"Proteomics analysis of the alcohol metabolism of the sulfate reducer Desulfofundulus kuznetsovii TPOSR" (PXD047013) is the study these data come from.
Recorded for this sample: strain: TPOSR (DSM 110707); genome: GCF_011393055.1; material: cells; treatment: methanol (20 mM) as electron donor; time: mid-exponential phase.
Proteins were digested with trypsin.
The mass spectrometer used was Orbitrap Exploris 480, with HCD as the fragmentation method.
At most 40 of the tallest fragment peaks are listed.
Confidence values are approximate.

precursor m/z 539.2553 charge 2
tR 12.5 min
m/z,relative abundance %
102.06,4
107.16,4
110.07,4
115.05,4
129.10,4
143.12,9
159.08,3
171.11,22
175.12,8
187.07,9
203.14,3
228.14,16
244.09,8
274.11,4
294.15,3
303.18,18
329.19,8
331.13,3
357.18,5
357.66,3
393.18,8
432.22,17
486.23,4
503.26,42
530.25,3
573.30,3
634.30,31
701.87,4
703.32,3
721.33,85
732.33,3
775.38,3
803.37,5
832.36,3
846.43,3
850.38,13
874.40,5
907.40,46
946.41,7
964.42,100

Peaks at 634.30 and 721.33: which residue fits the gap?
The residue mass of serine (S) is 87.03, which matches the gap of 87.03.

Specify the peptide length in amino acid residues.
Residue count: 11.

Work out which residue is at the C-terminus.
Residue: arginine (R).

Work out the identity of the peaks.
* 175.12 = y1
* 303.18 = y3
* 432.22 = y4
* 503.26 = y5
* 634.30 = y6
* 721.33 = y7
* 850.38 = y8
* 907.40 = y9
* 964.42 = y10
* 171.11 = b2
* 228.14 = b3
* 357.18 = b4
* 703.32 = y7-H2O
* 946.41 = y10-H2O
* 143.12 = a2
* 329.19 = a4
* 530.25 = parent-H2O²⁺
* 115.05 = int GG
* 159.08 = int GE-CO
* 187.07 = int GE
* 244.09 = int GGE
* 274.11 = int GES
* 331.13 = int GGES
* 102.06 = E immonium

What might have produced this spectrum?
LGGESMAEGAR [99%]

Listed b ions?
b2, b3 and b4.

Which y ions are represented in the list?
y1, y3, y4, y5, y6, y7, y8, y9 and y10.